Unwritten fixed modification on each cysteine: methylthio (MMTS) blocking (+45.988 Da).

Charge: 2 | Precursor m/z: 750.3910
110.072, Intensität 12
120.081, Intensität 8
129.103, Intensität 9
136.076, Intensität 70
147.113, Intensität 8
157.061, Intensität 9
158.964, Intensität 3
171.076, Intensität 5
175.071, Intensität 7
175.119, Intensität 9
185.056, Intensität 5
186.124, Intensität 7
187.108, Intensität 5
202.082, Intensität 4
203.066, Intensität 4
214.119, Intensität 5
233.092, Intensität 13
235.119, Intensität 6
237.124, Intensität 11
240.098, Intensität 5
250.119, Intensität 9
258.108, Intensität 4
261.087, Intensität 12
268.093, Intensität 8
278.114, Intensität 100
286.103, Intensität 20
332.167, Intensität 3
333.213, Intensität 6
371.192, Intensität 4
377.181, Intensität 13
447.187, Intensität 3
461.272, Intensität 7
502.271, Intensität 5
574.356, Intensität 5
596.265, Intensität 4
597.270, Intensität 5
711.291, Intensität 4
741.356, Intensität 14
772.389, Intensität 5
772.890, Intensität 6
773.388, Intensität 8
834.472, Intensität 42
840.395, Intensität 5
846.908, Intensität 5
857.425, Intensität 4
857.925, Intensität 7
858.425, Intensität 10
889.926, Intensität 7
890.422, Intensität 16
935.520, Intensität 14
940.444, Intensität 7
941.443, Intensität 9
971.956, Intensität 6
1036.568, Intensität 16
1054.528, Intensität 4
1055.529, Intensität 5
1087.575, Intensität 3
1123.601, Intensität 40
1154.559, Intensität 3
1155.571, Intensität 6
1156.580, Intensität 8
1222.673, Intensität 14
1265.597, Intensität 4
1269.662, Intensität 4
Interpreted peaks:
mz,ion
147.113,y_1
333.213,y_3
461.272,y_4
574.356,y_5
834.472,y_7
935.520,y_8
1036.568,y_9
1123.601,y_10
1222.673,y_11
278.114,b_2
377.181,b_3
129.103,y_1-H2O
261.087,b_2-NH3
447.187,b_4-NH3
250.119,a_2
186.124,int. NV-CO
187.108,int. VS
214.119,int. NV
136.076,immonium Y
Putative peptide: YNVSTTPYLQSVK [very strong]
Molecular formula: C68H106N16O22 | Calculated monoisotopic mass: 1498.7668 Da | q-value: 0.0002 | Organism: Homo sapiens

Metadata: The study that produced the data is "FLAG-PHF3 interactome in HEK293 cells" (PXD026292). Sampled organism(s): Homo sapiens. Recorded for this sample: strain: HEK293T; material: cells (anti-FLAG immunoprecipitate); treatment: empty vector control; time: 48 h after transfection; extract: glycine eluate, trypsin digest. For digestion, trypsin was used. Note that the data were acquired on Q Exactive with HCD fragmentation.